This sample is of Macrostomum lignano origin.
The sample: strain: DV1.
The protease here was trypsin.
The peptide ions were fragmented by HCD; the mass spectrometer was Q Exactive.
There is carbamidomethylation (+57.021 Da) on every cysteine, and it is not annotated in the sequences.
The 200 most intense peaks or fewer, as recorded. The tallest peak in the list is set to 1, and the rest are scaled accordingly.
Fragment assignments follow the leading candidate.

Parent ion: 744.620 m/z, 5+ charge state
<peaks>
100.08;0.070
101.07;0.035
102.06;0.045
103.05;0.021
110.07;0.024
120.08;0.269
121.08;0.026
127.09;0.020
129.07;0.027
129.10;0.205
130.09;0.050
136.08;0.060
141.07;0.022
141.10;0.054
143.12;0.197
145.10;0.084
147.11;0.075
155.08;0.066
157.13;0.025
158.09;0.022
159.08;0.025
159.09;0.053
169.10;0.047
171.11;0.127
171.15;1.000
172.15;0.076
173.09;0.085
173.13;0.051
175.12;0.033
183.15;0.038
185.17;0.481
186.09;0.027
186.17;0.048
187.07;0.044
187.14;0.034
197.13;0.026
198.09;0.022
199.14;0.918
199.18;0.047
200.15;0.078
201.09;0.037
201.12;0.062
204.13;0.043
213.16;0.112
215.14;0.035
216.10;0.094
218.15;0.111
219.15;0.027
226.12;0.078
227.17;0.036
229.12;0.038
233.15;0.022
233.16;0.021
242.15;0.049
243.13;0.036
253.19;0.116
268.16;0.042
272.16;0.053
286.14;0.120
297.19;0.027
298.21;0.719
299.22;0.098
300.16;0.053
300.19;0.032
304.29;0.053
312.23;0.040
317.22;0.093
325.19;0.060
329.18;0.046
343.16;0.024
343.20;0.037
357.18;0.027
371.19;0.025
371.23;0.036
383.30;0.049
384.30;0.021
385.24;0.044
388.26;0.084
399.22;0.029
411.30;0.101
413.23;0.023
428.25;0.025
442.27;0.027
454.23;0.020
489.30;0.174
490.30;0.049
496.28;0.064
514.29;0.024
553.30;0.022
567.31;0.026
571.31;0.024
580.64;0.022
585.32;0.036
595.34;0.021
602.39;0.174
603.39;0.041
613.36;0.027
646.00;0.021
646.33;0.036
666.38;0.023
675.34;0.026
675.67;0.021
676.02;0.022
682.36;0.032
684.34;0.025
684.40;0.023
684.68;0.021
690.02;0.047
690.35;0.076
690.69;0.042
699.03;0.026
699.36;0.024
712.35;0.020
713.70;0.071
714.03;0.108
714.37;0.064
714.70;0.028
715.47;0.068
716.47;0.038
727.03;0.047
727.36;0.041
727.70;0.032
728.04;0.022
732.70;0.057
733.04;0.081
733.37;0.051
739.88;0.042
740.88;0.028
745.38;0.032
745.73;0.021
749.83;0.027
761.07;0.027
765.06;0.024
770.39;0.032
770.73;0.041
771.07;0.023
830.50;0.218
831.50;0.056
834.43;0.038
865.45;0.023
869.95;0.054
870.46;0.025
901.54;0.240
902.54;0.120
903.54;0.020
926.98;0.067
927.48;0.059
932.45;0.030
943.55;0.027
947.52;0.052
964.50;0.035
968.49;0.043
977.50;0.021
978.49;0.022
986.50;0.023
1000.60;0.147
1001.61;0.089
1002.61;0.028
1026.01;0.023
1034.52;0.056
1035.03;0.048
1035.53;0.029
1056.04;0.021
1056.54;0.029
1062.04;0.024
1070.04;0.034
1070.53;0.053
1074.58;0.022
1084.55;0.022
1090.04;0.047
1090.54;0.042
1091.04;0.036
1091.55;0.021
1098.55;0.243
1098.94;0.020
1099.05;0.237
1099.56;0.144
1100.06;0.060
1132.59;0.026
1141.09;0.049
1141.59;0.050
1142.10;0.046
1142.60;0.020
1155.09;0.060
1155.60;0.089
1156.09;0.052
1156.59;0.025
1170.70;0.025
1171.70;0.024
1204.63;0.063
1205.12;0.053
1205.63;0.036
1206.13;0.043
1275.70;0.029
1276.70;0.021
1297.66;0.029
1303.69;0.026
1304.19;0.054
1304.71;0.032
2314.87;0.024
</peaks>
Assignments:
147.11  y(1)+ +K
218.15  y(2)+ +A
317.22  y(3)+ +V
388.26  y(4)+ +A
489.30  y(5)+ +T
602.39  y(6)+ +I
715.47  y(7)+ +L
830.50  y(8)+ +D
901.54  y(9)+ +A
1000.60  y(10)+ +V
1170.70  y(12)+ +GI
199.14  b(2)+ +VV
298.21  b(3)+ +V
411.30  b(4)+ +I
1303.69  b(25)++
129.10  y(1)-H2O+
130.09  y(1)-NH3+
201.12  y(2)-NH3+
300.19  y(3)-NH3+
371.23  y(4)-NH3+
442.27  y(9)-H2O++
171.15  a(2)+
383.30  a(4)+
101.07  int AG-CO
127.09  int PG-CO
129.07  int AG
141.10  int PA-CO
143.12  int GI-CO
145.10  int TA-CO
155.08  int PG
158.09  int NA-CO
159.08  int AD-CO
169.10  int PA
171.11  int GI
173.09  int TA
185.17  int VI-CO
186.09  int NA
187.07  int AD
187.14  int IT-CO
197.13  int VP
198.09  int NT-H2O
199.18  int LI-CO
213.16  int VI
215.14  int IT
216.10  int NT
226.12  int PAG
227.17  int LI
229.12  int DL
242.15  int AGI
272.16  int TAV
286.14  int VAD
300.16  int ADL
312.23  int VVI
325.19  int PAGV
343.20  int TAVA
385.24  int ITAV
399.22  int IVAD
120.08  imm F
121.08  imm F isotope
172.15  a(2)+ isotope
186.17  int VI-CO isotope
200.15  b(2)+ isotope
299.22  b(3)+ isotope
384.30  a(4)+ isotope
490.30  y(5)+ isotope
603.39  y(6)+ isotope
716.47  y(7)+ isotope
831.50  y(8)+ isotope
902.54  y(9)+ isotope
903.54  y(9)+ 2nd isotope
1001.61  y(10)+ isotope
1002.61  y(10)+ 2nd isotope
1171.70  y(12)+ isotope
1304.19  b(25)++ isotope
1304.71  b(25)++ 2nd isotope
Candidates:
- VVVIPAGVPRKPGMTRDDLFNTNAGIVADLITAVAK (prob. 0.90)
Modified residues: none
Bonds covered: 15 of 35
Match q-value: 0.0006
Observed mass: 3718.064 Da
Stretches of unproven order: P5-A24